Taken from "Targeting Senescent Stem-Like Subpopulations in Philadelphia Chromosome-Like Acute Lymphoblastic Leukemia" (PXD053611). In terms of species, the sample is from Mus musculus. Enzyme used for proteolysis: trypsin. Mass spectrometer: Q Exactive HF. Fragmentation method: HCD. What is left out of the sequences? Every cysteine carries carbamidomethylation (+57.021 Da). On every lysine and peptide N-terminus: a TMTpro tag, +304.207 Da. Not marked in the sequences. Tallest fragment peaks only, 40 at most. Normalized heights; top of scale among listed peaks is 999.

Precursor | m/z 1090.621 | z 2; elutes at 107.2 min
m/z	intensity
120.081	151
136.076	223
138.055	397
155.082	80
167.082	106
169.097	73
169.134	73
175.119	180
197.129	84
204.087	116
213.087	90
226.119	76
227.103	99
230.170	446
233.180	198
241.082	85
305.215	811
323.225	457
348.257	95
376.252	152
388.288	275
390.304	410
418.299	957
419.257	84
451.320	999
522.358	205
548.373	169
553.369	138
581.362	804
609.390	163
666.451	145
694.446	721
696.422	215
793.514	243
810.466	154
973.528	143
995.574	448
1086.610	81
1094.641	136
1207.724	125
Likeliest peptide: LYLVSDVLYNSSAK, 0.90
Modifications: only the fixed ones | Monoisotopic mass: 2179.2386 Da | Explained intensity: 67% | Bonds covered: 12 of 13 | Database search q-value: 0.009 | Protein: U2 snRNP-associated SURP motif-containing protein (U2surp, Q6NV83) | Taxon: Mus musculus | Measured neutral mass: 2179.227 Da | Stretches of unproven order: S5-D6
Assignments:
451.320 → y1
522.358 → y2
609.390 → y3
696.422 → y4
810.466 → y5
973.528 → y6
1086.610 → y7
418.299 → b1
581.362 → b2
694.446 → b3
793.514 → b4
995.574 → b6
1094.641 → b7
1207.724 → b8
390.304 → a1
553.369 → a2
666.451 → a3
136.076 → immonium Y
305.215 → intact tag